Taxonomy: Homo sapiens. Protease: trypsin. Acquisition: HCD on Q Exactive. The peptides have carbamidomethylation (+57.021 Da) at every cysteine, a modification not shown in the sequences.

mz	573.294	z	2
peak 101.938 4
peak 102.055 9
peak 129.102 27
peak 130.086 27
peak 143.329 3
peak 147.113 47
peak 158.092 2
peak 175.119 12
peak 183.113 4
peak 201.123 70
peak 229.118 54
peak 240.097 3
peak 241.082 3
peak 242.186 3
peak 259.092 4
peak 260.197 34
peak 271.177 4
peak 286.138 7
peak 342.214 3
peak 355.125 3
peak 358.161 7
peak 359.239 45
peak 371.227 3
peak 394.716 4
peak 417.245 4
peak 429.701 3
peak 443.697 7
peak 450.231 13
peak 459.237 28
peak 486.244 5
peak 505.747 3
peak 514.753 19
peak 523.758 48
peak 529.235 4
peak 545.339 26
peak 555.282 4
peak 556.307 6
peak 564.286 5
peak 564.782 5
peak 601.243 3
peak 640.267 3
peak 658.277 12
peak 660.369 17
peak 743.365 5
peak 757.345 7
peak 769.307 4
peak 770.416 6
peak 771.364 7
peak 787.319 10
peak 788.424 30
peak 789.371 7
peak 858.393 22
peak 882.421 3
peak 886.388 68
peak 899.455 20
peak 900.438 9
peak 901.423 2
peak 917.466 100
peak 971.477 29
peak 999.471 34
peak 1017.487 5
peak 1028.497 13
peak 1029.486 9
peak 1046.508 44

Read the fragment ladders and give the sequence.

For precursor m/z 573.294 and charge 2+: neutral mass 1144.573 Da.

In the y series, reading runs from the C-terminus and begins at water plus a proton (19.018):
y1 147.113: +128.095 = K
y2 260.197: +113.084 = L/I
y4 545.339: +285.142 = a gap that may be E + R, or V + W (this step gives no order)
y5 660.369: +115.030 = D
y6 788.424: +128.055 = Q
y7 917.466: +129.042 = E
y8 1046.508: +129.042 = E
Last y ion to whole peptide (MH+): 99.07 = V

Take a proton (1.007) as the start and read the b series from the N-terminus:
b2 229.118: +228.111 = a gap that may be D + L/I, or E + V, or M + P (this step gives no order)
b3 358.161: +129.043 = E
b5 601.243: +243.082 = a gap that may be D + Q, or E + N, or G + W (this step gives no order)
b6 757.345: +156.102 = R
b7 886.388: +129.043 = E
b8 999.471: +113.083 = L/I
(MH+ - H2O) less the final b ion: 128.10 = K

Result: VEEQDREIK, 1144.572 Da (calculated). These steps cannot tell L from I.

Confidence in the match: secure
Labelled peaks:
147.113 → y(1)
260.197 → y(2)
545.339 → y(4)
660.369 → y(5)
788.424 → y(6)
394.716 → y(6)++
917.466 → y(7)
459.237 → y(7)++
1046.508 → y(8)
523.758 → y(8)++
229.118 → b(2)
358.161 → b(3)
601.243 → b(5)
757.345 → b(6)
886.388 → b(7)
443.697 → b(7)++
999.471 → b(8)
129.102 → y(1)-H2O
130.086 → y(1)-NH3
242.186 → y(2)-H2O
371.227 → y(3)-H2O
770.416 → y(6)-H2O
899.455 → y(7)-H2O
900.438 → y(7)-NH3
450.231 → y(7)-H2O++
1028.497 → y(8)-H2O
1029.486 → y(8)-NH3
514.753 → y(8)-H2O++
201.123 → a(2)
858.393 → a(7)
971.477 → a(8)
564.286 → precursor-H2O++
564.782 → precursor-NH3++
241.082 → EE-H2O internal
259.092 → EE internal
529.235 → EQDR internal
102.055 → Imm-E